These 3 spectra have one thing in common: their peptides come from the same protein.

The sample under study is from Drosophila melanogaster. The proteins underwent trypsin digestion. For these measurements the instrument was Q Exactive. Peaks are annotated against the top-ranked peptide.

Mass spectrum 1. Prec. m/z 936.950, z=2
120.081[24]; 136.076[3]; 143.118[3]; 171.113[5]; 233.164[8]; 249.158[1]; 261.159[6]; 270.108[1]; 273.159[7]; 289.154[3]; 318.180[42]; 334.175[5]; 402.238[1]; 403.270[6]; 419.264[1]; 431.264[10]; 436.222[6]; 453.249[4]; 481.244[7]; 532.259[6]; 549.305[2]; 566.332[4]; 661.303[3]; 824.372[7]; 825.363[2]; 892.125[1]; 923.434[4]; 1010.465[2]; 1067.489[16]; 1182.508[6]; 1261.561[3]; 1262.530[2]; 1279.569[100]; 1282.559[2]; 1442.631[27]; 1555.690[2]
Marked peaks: [(120.081, "immonium F"), (136.076, "immonium Y"), (143.118, "a(2)"), (171.113, "b(2)"), (233.164, "int IF-28"), (261.159, "int IF"), (270.108, "int PDG"), (318.180, "b(3)"), (403.270, "a(4)"), (431.264, "b(4)"), (532.259, "y(4)"), (661.303, "y(5)"), (824.372, "y(6)"), (923.434, "y(7)"), (1010.465, "y(8)"), (1067.489, "y(9)"), (1182.508, "y(10)"), (1261.561, "y(11)-18"), (1262.530, "y(11)-17"), (1279.569, "y(11)"), (1442.631, "y(12)")]
Interpretation: GIFIYPDGSVYEGNWR
Estimated confidence: firm
Also possible: none in contention

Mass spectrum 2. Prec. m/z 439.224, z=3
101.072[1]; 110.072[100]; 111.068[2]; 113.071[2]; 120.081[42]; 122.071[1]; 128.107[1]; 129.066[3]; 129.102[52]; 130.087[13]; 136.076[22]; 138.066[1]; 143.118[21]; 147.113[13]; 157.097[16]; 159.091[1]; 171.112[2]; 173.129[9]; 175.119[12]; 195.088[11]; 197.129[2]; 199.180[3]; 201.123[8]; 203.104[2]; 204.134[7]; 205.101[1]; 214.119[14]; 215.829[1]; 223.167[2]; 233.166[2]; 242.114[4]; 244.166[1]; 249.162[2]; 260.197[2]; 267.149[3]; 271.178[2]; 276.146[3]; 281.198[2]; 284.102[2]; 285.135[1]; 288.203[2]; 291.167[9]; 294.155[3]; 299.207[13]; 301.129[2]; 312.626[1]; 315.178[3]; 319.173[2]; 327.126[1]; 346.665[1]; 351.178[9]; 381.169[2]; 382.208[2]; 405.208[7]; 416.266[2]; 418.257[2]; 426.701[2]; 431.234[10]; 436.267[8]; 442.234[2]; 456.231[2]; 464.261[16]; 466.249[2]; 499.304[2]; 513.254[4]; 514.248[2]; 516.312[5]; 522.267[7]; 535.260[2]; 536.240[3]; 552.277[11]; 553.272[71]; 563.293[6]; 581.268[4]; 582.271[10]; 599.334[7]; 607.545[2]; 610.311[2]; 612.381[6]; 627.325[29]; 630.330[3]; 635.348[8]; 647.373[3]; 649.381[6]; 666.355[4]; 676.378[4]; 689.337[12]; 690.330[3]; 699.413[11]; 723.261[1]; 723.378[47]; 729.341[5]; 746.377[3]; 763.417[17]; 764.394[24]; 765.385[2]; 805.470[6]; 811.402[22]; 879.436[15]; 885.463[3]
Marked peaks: [(110.072, "immonium H"), (120.081, "immonium F"), (129.102, "y(1)-18"), (130.087, "y(1)-17"), (136.076, "immonium Y"), (143.118, "int GI-28"), (147.113, "y(1)"), (157.097, "int GV"), (171.112, "int GI"), (195.088, "b(2)"), (204.134, "y(2)"), (214.119, "int GVG"), (276.146, "b(3)-18"), (285.135, "int HF"), (291.167, "y(3)"), (294.155, "b(3)"), (301.129, "int YH"), (351.178, "b(4)"), (405.208, "y(4)"), (426.701, "y(7)^2+"), (436.267, "a(5)"), (456.231, "b(8)^2+"), (464.261, "b(5)"), (513.254, "b(9)^2+"), (552.277, "y(5)"), (599.334, "a(6)"), (627.325, "b(6)"), (689.337, "y(6)"), (746.377, "b(7)-18")]
Interpretation: HGVGIYHFNSGK
Estimated confidence: firm
Also possible: none in contention

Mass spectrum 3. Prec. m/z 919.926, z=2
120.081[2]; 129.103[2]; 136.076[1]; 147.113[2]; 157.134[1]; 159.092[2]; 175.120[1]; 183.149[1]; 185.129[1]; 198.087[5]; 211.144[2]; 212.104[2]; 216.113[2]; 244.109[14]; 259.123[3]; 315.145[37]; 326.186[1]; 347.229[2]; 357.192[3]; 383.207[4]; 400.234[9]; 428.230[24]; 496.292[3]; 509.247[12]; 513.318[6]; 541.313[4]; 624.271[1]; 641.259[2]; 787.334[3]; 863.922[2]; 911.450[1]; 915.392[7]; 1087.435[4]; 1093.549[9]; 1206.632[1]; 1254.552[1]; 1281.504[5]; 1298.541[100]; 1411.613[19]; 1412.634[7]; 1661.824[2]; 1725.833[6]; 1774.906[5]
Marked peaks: [(136.076, "immonium Y"), (157.134, "int AI-28"), (159.092, "immonium W"), (175.120, "y(1)"), (185.129, "int AI"), (212.104, "int PN"), (216.113, "a(2)"), (244.109, "b(2)"), (315.145, "b(3)"), (400.234, "a(4)"), (428.230, "b(4)"), (509.247, "y(4)"), (513.318, "a(5)"), (541.313, "b(5)"), (624.271, "y(5)"), (641.259, "y(11)-17^2+"), (787.334, "y(6)"), (915.392, "y(7)"), (1087.435, "y(9)"), (1281.504, "y(11)-17"), (1298.541, "y(11)"), (1411.613, "y(12)")]
Interpretation: GWAILPNGDQYDGNYR
Estimated confidence: firm
Also possible: none in contention
Another precursor seems to contribute: LPSSTM(ox)IGGDQEFLSLK [z=2] - y(1) 147.113, b(2) 211.144, y(3) 347.229, y(10) 1093.549, y(11) 1206.632, y(16) 1725.833

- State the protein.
  AT19426p (Rsph1, Q9VK29).

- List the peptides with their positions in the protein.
  GWAILPNGDQYDGNYR (41-56), GIFIYPDGSVYEGNWR (87-102), HGVGIYHFNSGK (130-141).

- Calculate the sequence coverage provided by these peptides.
  13% of the sequence (44 out of 344 residues).